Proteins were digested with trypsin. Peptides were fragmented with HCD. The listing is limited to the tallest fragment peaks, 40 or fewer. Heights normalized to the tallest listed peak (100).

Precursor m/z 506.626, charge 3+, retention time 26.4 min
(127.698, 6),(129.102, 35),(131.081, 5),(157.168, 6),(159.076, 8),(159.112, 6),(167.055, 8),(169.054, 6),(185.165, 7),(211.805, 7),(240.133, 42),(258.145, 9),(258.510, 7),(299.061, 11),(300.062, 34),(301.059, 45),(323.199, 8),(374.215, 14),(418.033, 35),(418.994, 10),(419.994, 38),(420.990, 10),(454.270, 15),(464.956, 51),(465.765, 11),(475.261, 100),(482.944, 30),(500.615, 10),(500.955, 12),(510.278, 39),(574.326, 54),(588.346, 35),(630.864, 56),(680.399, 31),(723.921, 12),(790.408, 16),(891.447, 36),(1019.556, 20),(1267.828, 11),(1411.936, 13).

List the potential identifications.
ASVIKKTSDITQAR
P(correct): 99%

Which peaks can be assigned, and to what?
475.26,y4
630.86,y11^2
574.33,y10^2
240.13,b3-H2O
510.28,y9^2
891.45,y8
588.35,y5
680.40,y12^2
482.94,y13^3
1019.56,y9
790.41,y7
374.22,y3
500.96,precursor-NH3^3
723.92,y13^2
465.77,b9^2
500.62,precursor-H2O^3
258.15,b3
159.08,b2
131.08,a2